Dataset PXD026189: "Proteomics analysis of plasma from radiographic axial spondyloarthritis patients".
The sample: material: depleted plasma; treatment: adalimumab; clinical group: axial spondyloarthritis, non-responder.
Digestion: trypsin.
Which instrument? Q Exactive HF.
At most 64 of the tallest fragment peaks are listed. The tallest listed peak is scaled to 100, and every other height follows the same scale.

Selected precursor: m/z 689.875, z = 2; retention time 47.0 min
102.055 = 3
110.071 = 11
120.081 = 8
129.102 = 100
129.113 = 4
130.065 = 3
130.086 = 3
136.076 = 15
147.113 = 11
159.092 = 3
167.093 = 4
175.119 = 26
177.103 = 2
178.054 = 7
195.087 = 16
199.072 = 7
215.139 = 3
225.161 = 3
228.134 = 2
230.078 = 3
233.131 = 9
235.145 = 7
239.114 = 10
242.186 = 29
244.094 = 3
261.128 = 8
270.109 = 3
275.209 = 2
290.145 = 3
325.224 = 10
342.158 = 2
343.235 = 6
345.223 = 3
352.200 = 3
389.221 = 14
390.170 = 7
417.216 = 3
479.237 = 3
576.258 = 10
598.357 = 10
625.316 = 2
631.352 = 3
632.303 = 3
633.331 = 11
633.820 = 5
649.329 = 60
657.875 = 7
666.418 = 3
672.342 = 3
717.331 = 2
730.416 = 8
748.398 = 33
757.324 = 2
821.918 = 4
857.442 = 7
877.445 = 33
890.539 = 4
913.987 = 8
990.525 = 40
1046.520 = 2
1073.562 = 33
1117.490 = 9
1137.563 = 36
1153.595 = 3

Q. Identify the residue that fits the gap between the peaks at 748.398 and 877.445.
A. The spacing of 129.047 matches glutamate (E), whose residue mass is 129.043.

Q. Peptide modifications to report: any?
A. Yes. Modification(s): oxidation on M3.

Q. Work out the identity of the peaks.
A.
175.119,y(1)+ +R
290.145,y(2)+ +D
649.329,y(5)+ +PYV
748.398,y(6)+ +V
877.445,y(7)+ +E
1137.563,y(9)+ +M[Oxidation]L
633.331,y(10)++ +K
242.186,b(2)+ +LK
389.221,b(3)+ +M[Oxidation]
631.352,b(5)+ +LE
730.416,b(6)+ +V
990.525,b(8)+ +PY
632.303,y(5)-NH3+
1073.562,y(9)-CH4SO+
225.161,b(2)-NH3+
325.224,b(3)-CH4SO+
666.418,b(6)-CH4SO+
657.875,prec-CH4SO++
233.131,int M[Oxidation]L-CO
261.128,int M[Oxidation]L
390.170,int M[Oxidation]LE
102.055,immonium E
129.113,immonium R
136.076,immonium Y

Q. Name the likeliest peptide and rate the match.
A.
* LKM[Oxidation]LEVPYVDR, probability 99%